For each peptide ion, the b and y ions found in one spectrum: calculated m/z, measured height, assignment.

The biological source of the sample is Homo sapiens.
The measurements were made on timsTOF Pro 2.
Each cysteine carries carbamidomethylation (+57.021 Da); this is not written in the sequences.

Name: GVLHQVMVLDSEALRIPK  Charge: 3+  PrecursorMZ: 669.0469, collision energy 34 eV
244.166   189 y2
270.181   264 b3
383.207   189 b7(2+)
407.240   245 b4
432.742   113 b8(2+)
457.277   519 y8(2+)
489.284   104 b9(2+)
513.351   94 y4
514.790   226 y9(2+)
535.299   604 b5
571.332   104 y10(2+)
620.867   113 y11(2+)
626.435   481 y5
634.367   1000 b6
690.353   434 b13(2+)
697.472   792 y6
765.408   519 b7
799.950   576 y14(2+)
824.946   302 b15(2+)
826.515   198 y7
864.476   104 b8
868.480   490 y15(2+)
881.488   236 b16(2+)
913.547   189 y8
1028.573   198 y9
1092.587   123 b10
1141.658   94 y10
1240.726   189 y11
1470.835   104 y13

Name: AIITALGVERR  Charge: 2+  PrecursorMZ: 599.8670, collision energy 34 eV
331.220   542 y2
399.260   278 b4
460.263   375 y3
470.297   194 b5
559.331   681 y4
583.381   1000 b6
616.353   514 y5
640.403   139 b7
729.437   444 y6
800.474   153 y7
868.514   306 b9
901.521   375 y8
1014.605   139 y9
1127.690   722 y10

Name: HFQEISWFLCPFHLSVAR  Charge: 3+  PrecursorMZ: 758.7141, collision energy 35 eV
285.135   766 b2
341.703   844 y6(2+)
413.193   312 b3
432.257   325 y4
463.764   403 y8(2+)
538.253   325 b8(2+)
542.236   286 b4
543.779   714 y9(2+)
545.341   325 y5
594.795   351 b9(2+)
600.321   273 y10(2+)
655.320   468 b5
673.856   1000 y11(2+)
682.399   143 y6
742.352   143 b6
766.895   688 y12(2+)
829.468   286 y7
865.401   325 b13(2+)
926.521   792 y8
928.431   169 b7
995.504   545 y16(2+)
1069.038   143 y17(2+)
1075.500   143 b8
1086.551   286 y9
1188.584   545 b9
1199.635   870 y10
1346.704   130 y11
1348.614   468 b10

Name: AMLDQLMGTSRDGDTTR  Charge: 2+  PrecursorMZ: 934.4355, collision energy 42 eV
377.214   382 y3
549.263   1000 y5
664.290   182 y6
907.423   200 y8
1491.657   873 b14

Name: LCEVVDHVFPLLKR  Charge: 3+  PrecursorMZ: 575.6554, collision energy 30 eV
427.197   414 b7(2+)
529.382   672 y4
626.435   1000 y5
773.503   811 y6
872.572   879 y7
1124.657   224 y9
1223.726   500 y10

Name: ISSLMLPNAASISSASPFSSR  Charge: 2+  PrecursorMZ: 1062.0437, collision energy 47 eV
532.280   815 b5
593.304   385 y5
645.364   369 b6
680.336   415 y6
925.437   169 y9
927.497   492 b9
1125.553   200 y11
1196.591   154 y12
1267.628   385 y13
1478.723   1000 y15

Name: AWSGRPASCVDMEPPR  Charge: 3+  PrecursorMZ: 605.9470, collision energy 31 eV
258.124   87 b2
272.172   583 y2
369.224   896 y3
498.267   365 y4
536.753   409 b10(2+)
558.278   96 b5
629.308   835 y5
629.781   609 y11(2+)
655.331   226 b6
726.368   113 b7
736.343   356 y13(2+)
744.334   191 y6
779.859   1000 y14(2+)
813.400   426 b8
821.361   183 b15(2+)
843.403   496 y7
973.431   522 b9
1090.466   87 y9
1187.526   191 b11
1258.555   443 y11